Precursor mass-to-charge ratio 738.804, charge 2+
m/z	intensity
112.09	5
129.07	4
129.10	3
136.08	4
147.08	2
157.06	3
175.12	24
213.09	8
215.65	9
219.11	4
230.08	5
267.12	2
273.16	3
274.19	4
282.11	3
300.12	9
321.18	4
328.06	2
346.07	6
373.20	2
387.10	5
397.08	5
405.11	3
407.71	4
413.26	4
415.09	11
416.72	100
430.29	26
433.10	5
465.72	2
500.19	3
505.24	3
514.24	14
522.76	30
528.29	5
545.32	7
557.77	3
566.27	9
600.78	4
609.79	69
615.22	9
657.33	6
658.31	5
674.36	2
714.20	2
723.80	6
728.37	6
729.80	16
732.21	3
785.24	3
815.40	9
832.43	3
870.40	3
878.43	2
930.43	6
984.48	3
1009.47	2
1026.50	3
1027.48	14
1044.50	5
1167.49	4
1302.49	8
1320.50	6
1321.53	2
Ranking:
- C[Pyro-carbamidomethyl]DSSPDSAEDVRR, 0.75
Precursor neutral mass: 1475.593 Da
Fragment assignments: 175.12 y1 | 430.29 y3 | 545.32 y4 | 674.36 y5 | 373.20 y6 2+ | 832.43 y7 | 416.72 y7 2+ | 1044.50 y9 | 522.76 y9 2+ | 566.27 y10 2+ | 609.79 y11 2+ | 346.07 b3 | 433.10 b4 | 732.21 b7 | 1302.49 b12 | 413.26 y3-NH3 | 528.29 y4-NH3 | 657.33 y5-NH3 | 728.37 y6-NH3 | 815.40 y7-NH3 | 407.71 y7-H2O 2+ | 930.43 y8-NH3 | 465.72 y8-NH3 2+ | 1026.50 y9-H2O | 1027.48 y9-NH3 | 514.24 y9-NH3 2+ | 600.78 y11-H2O 2+ | 328.06 b3-H2O | 415.09 b4-H2O | 714.20 b7-H2O | 785.24 b8-H2O | 405.11 a4 | 729.80 p-H2O 2+ | 213.09 internal-PD | 282.11 internal-SPD-H2O | 300.12 internal-SPD | 615.22 internal-PDSAED | 112.09 immonium R-NH3

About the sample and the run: Species sampled: Ursus arctos arctos. Recorded for this sample: material: blood plasma (EDTA); extract: 50K MWCO filter permeate. Cleavage enzyme: trypsin. Spectra from Q Exactive HF, fragmentation method HCD.